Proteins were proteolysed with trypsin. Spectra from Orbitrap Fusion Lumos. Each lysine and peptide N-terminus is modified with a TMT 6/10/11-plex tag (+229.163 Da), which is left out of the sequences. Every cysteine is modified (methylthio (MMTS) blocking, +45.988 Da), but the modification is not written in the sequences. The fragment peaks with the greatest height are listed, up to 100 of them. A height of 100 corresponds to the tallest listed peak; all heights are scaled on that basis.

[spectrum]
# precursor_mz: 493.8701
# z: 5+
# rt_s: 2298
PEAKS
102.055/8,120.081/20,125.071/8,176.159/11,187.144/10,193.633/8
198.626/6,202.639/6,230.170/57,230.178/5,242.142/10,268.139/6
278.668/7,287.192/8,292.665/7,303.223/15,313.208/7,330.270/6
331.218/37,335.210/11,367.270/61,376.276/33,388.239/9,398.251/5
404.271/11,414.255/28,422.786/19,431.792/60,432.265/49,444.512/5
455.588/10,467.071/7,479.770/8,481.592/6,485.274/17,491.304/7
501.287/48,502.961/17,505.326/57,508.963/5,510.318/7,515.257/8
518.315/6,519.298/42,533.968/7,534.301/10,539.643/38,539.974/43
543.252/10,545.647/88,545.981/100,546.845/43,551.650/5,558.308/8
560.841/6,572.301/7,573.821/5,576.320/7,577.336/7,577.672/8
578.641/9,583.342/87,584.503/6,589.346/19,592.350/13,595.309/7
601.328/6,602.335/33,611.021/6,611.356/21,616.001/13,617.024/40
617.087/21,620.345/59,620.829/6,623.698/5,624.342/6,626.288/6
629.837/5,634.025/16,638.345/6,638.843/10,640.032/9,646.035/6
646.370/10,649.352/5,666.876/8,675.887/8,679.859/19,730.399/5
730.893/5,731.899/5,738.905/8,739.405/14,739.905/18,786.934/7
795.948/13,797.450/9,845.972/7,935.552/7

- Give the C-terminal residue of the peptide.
  Lysine, K.

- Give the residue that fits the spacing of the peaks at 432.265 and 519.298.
  A gap of 87.033 fits serine (S), residue mass 87.032.

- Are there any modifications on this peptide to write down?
  Yes: phosphorylation on T10.

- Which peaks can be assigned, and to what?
  - y1 +K, 376.276
- y2++ +K, 367.270
- y3++ +E, 431.792
- y4++ +F, 505.326
- y10+++, 616.001
- b1 +T, 331.218
- b2 +T, 432.265
- b3 +S, 519.298
- b4 +T, 620.345
- b8++, 573.821
- b9++ +E, 638.345
- y3-H2O++, 422.786
- y5-H3PO4++, 546.845
- y7-H3PO4++, 675.887
- b2-H2O, 414.255
- b3-H2O, 501.287
- b4-H2O, 602.335
- b10-H3PO4++, 679.859
- a1, 303.223
- a2, 404.271
- a3, 491.304
- a4, 592.350
- precursor++++, 617.087
- int. LQR, 398.251
- int. QREE, 543.252
- immonium E, 102.055
- immonium F, 120.081
- intact tag, 230.170

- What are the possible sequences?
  {"TTSTLQREET[Phospho]FEKK": "99%"}

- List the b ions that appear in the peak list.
  b1, b2, b3, b4, b8 and b9.

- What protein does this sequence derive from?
  Myomesin-1 (Myom1, Q62234), residues 207 to 220.

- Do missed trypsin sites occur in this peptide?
  The number of missed sites is 2: after R7 and K13.